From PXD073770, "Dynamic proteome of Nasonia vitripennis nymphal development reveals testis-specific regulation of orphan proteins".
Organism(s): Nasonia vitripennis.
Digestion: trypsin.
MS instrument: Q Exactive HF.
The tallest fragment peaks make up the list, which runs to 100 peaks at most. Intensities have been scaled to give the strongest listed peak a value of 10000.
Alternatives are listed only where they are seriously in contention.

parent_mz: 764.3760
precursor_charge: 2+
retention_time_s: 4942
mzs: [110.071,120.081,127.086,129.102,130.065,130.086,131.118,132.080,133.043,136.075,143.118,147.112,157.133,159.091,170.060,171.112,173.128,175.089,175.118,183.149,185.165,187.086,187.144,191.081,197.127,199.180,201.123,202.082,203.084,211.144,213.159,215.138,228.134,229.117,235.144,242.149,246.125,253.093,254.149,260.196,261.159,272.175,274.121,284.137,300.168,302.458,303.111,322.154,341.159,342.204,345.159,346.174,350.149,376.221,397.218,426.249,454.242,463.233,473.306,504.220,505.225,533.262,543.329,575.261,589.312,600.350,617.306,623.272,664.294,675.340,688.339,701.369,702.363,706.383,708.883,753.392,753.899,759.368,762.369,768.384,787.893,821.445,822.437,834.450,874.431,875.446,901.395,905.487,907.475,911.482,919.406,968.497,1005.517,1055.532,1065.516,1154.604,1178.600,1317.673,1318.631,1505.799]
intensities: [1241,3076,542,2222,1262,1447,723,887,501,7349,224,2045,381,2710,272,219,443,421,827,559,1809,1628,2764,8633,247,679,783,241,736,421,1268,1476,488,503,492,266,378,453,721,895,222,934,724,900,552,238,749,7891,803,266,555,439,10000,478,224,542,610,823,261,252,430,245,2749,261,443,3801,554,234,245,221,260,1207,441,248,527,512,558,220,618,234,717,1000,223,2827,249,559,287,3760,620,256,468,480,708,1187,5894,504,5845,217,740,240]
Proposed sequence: YWLC(cam)AAYGPWIK
Chance of being right: 99%
Modified residues: carbamidomethylation on C4; Formula: C76H102N16O16S; Matched intensity: 56%; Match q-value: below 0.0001; Protein match: Small ribosomal subunit protein RACK1 (100117752, A0A7M7QRJ8); Taxon: Nasonia vitripennis
Assignments:
129.102: y1-18
130.086: y1-17
133.043: Imm-C(cam)
136.075: Imm-Y
147.112: y1
159.091: Imm-W
246.125: int LC(cam)-28
260.196: y2
272.175: int WL-28
274.121: int LC(cam)
284.137: int PW
300.168: int WL
303.111: int C(cam)AA
322.154: a2
341.159: int GPW
345.159: int LC(cam)A
350.149: b2
454.242: int GPWI
463.233: b3
504.220: int YGPW
533.262: y9(2+)
543.329: y4
600.350: y5
834.450: y7
905.487: y8
1065.516: y9
1178.600: y10